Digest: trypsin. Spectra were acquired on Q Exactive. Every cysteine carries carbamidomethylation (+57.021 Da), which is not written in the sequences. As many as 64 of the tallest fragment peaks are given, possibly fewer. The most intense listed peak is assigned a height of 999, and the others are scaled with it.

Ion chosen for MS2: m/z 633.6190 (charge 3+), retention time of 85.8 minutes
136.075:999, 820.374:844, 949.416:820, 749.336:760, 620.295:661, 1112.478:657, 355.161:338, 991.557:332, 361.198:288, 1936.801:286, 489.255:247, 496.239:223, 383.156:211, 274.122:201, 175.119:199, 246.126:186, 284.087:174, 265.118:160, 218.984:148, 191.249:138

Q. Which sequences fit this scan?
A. EGDVLCIYEAEMQWR - very high, 99%

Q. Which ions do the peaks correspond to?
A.
mz,ion
136.075,Y immonium
175.119,y1
246.126,internal LC-CO
274.122,internal LC
284.087,b3-H2O
361.198,y2
383.156,b4-H2O
489.255,y3
496.239,b5-H2O
620.295,y4
749.336,y5
820.374,y6
949.416,y7
1112.478,y8

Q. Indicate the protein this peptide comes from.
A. NADH dehydrogenase [ubiquinone] 1 beta subcomplex subunit 10 (Ndufb10, Q9DCS9), residues 79 to 93.